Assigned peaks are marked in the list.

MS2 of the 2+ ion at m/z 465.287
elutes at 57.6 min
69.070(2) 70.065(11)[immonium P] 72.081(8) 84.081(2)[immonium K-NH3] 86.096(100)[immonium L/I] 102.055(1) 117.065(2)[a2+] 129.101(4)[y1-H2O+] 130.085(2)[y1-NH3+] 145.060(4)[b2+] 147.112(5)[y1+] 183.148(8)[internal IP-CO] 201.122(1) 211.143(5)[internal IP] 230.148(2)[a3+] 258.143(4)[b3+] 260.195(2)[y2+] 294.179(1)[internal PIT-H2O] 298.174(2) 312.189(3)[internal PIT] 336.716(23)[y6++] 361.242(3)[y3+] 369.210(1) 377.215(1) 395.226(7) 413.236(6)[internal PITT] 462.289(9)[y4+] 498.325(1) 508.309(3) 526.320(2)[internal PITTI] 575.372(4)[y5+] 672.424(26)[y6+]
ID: SGIPITTIK [0.90]
PTMs: none; Molecular formula: C42H76N10O13; Theoretical neutral mass: 928.5593 Da; Share of listed intensity explained: 89%; Bonds covered: 7 of 8

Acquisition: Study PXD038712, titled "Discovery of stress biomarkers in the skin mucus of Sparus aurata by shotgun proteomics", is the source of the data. Species sampled: Sparus aurata. Enzyme: trypsin. Data were collected on Q Exactive.